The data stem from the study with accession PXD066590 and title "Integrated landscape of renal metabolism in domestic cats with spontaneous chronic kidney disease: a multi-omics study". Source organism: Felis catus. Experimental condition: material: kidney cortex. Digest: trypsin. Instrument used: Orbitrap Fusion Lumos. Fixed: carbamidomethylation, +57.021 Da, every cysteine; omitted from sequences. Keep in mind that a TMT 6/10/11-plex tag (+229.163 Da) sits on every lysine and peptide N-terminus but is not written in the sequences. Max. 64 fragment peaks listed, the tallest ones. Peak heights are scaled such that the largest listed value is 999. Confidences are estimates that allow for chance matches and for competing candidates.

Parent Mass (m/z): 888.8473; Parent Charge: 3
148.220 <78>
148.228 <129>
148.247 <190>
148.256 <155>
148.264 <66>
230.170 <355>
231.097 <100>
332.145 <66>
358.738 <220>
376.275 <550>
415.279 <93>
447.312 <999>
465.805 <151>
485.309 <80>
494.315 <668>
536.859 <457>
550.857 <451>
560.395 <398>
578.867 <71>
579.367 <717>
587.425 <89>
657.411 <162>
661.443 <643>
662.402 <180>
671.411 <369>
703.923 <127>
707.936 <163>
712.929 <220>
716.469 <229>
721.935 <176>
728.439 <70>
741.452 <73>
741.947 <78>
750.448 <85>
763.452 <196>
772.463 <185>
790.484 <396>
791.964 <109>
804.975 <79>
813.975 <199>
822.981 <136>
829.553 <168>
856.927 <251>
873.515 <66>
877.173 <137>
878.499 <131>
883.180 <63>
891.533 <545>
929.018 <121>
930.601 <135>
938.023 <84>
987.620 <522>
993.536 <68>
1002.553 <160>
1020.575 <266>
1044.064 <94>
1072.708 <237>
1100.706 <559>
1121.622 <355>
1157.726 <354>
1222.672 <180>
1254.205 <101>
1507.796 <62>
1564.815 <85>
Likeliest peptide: KEITGIGPSTTTETETIAK
Estimated confidence: confident
Monoisotopic mass: 2663.5202 Da; Error: -0.0 ppm; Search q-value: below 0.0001; Taxon: Felis catus; Observed mass: 2663.520 Da; Order taken from the database: P8-S9
Explained peaks: 230.17 is cleaved tag | 231.10 is int TE | 332.15 is int TTE | 358.74 is b2²⁺ | 376.28 is y1 | 415.28 is b3²⁺ | 447.31 is y2 | 465.81 is b4²⁺ | 485.31 is b5-H2O²⁺ | 494.32 is b5²⁺ | 550.86 is b6²⁺ | 560.40 is y3 | 579.37 is b7²⁺ | 587.43 is b1 | 661.44 is y4 | 662.40 is b9-H2O²⁺ | 671.41 is b9²⁺ | 712.93 is b10-H2O²⁺ | 716.47 is b2 | 721.94 is b10²⁺ | 763.45 is b11-H2O²⁺ | 772.46 is b11²⁺ | 790.48 is y5 | 813.98 is b12-H2O²⁺ | 822.98 is b12²⁺ | 829.55 is b3 | 873.52 is y6-H2O | 878.50 is b13-H2O²⁺ | 891.53 is y6 | 929.02 is b14-H2O²⁺ | 930.60 is b4 | 938.02 is b14²⁺ | 987.62 is b5 | 993.54 is b15-H2O²⁺ | 1002.55 is b15²⁺ | 1020.58 is y7 | 1044.06 is b16-H2O²⁺ | 1072.71 is a6 | 1100.71 is b6 | 1121.62 is y8 | 1157.73 is b7 | 1222.67 is y9 | 1507.80 is y12 | 1564.82 is y13